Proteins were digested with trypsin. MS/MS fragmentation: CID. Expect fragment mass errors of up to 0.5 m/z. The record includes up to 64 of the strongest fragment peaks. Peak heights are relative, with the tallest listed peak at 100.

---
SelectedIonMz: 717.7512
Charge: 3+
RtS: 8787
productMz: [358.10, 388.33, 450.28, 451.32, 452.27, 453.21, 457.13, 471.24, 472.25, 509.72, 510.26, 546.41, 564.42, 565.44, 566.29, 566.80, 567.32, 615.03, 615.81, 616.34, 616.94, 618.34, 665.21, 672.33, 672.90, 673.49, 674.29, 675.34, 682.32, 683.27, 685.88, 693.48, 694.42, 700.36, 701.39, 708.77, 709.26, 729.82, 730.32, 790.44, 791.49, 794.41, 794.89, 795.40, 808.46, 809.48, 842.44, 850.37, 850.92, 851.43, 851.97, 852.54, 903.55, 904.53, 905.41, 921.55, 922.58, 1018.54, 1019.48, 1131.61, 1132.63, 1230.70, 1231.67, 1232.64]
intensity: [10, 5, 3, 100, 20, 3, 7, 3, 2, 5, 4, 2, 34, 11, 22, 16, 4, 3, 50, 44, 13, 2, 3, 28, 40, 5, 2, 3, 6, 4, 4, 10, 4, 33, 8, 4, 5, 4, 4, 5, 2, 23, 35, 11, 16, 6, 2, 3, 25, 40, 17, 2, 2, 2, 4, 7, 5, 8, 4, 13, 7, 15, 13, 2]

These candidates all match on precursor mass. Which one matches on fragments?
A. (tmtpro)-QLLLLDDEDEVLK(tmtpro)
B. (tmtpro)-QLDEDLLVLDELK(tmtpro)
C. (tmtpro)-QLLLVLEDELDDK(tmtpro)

The peptide is (tmtpro)-QLDEDLLVLDELK(tmtpro) (B). b and y ions matched to peaks: 3 for A, 12 for B and 4 for C.

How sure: 0.99
Marked peaks: 451.32 [y1], 452.27 [y1 M+1], 564.42 [y2], 565.44 [y2 M+1], 566.29 [b7^2], 615.81 [b8^2], 672.33 [b9^2 or y9-H2O^2], 693.48 [y3], 694.42 [y3 M+1], 794.89 [b11^2], 808.46 [y4], 809.48 [y4 M+1], 851.43 [b12^2], 903.55 [y5-H2O], 905.41 [b5], 921.55 [y5], 922.58 [y5 M+1], 1018.54 [b6], 1019.48 [b6 M+1], 1131.61 [b7], 1132.63 [b7 M+1], 1230.70 [b8], 1231.67 [b8 M+1]